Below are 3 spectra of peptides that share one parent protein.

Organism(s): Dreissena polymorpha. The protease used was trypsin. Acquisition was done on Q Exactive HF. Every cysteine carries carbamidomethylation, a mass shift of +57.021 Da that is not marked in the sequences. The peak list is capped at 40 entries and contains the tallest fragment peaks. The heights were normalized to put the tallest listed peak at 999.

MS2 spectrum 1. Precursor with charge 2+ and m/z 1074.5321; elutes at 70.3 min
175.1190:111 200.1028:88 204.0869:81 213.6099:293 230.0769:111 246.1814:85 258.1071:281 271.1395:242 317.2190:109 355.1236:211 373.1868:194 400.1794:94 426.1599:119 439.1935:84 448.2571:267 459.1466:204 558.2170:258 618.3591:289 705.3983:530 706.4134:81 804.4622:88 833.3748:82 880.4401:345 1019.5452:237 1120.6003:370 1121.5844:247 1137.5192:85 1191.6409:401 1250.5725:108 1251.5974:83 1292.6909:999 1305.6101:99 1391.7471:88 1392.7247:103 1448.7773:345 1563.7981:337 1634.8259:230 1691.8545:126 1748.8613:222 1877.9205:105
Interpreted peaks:
y3 317.22
y4 448.26
y6 618.36
y7 705.40
y8 804.46
y10 1019.55
y11 1120.60
y12 1191.64
y13 1292.69
y14 1391.75
y15 1448.78
y16 1563.80
y17 1634.83
y18 1691.85
y19 1748.86
y20 1877.92
b3 271.14
b4 400.18
b5-H2O 439.19
internal-AQ 200.10
internal-QE 258.11
Likeliest peptide: AAQEGGADGVTATNTVSGLMGLK 99%

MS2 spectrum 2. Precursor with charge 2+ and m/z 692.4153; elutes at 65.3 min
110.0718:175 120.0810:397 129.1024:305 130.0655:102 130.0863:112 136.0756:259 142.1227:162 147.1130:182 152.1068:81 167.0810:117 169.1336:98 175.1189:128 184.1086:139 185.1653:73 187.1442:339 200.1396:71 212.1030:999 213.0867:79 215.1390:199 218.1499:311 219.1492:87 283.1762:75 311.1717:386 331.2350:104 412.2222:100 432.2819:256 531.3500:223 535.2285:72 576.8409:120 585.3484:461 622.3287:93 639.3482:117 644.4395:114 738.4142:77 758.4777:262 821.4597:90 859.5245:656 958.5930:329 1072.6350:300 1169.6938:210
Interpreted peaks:
y1 147.11
y2 218.15
y3 331.24
y4 432.28
y5 531.35
y6 644.44
y7 758.48
y8 859.52
y9 958.59
y10 1072.64
y11 1169.69
y11^2+ 585.35
b2 215.14
y1-H2O 129.10
y1-NH3 130.09
y2-H2O 200.14
y11-NH3^2+ 576.84
a2 187.14
internal-PN-CO 184.11
internal-PN 212.10
internal-PNV 311.17
internal-TPNV 412.22
internal-PNVTNI 639.35
Likeliest peptide: LTPNVTNIVTIAK 99%

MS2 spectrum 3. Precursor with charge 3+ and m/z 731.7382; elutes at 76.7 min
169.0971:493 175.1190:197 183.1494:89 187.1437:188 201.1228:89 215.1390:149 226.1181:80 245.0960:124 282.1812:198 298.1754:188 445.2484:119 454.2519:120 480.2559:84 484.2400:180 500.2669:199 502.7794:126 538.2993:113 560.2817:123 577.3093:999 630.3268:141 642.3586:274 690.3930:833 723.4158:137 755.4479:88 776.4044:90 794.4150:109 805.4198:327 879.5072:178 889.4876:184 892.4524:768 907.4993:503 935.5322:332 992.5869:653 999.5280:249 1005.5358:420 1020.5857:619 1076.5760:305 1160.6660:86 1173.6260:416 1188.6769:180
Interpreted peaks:
y1 175.12
y4 480.26
y5 577.31
y6 690.39
y7 805.42
y8 892.45
y9 1005.54
y10 1076.58
y11 1173.63
b6 723.42
b8 907.50
b8^2+ 454.25
b9 1020.59
b11 1188.68
y5-NH3 560.28
b8-H2O 889.49
b8-H2O^2+ 445.25
a2 183.15
a8 879.51
a9 992.59
internal-PA 169.10
internal-SL 201.12
internal-PQ 226.12
internal-LPA 282.18
internal-PSL 298.18
internal-PALSD 484.24
Likeliest peptide: IPQIRDPSLPALSDLPASFR 99%

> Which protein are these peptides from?
Dihydropyrimidine dehydrogenase [NADP(+)] (DPMN_064055, A0A9D4CCY5).

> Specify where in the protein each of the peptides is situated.
IPQIRDPSLPALSDLPASFR (168-187), LTPNVTNIVTIAK (710-722), AAQEGGADGVTATNTVSGLMGLK (723-745).

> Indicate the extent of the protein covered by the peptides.
56/1033 residues (5%).